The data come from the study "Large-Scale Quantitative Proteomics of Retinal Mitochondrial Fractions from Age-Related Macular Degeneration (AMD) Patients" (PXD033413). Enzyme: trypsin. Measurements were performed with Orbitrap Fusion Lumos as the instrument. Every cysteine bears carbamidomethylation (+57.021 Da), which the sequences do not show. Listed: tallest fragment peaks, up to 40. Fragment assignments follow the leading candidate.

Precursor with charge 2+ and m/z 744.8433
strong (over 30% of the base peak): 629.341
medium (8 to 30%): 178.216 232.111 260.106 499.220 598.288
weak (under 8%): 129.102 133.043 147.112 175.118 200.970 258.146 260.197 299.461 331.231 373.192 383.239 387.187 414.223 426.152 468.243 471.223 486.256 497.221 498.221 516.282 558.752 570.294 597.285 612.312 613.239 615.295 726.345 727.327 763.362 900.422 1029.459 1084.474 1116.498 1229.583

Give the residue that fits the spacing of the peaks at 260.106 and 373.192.
Delta = 113.086; match: leucine or isoleucine (L/I) (residue mass 113.084).

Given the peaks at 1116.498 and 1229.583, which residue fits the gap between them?
gap=113.085; residue=leucine or isoleucine (L/I); residue mass=113.084

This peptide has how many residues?
It contains 12 residues.

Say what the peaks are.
[(129.102, "y1-H2O"), (133.043, "a1"), (147.112, "y1"), (232.111, "a2"), (258.146, "y2-H2O"), (260.106, "b2"), (373.192, "b3"), (387.187, "y3-H2O"), (486.256, "y4-H2O"), (558.752, "y9^2"), (615.295, "y10^2"), (763.362, "y6"), (900.422, "y7"), (1029.459, "y8"), (1116.498, "y9"), (1229.583, "y10")]

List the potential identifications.
CVISEHMQVEEK
Certainty: 0.99

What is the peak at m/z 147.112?
m/z 147.112 is due to y1, that is, the last residue (K), charge 1+.

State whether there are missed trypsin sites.
None were missed.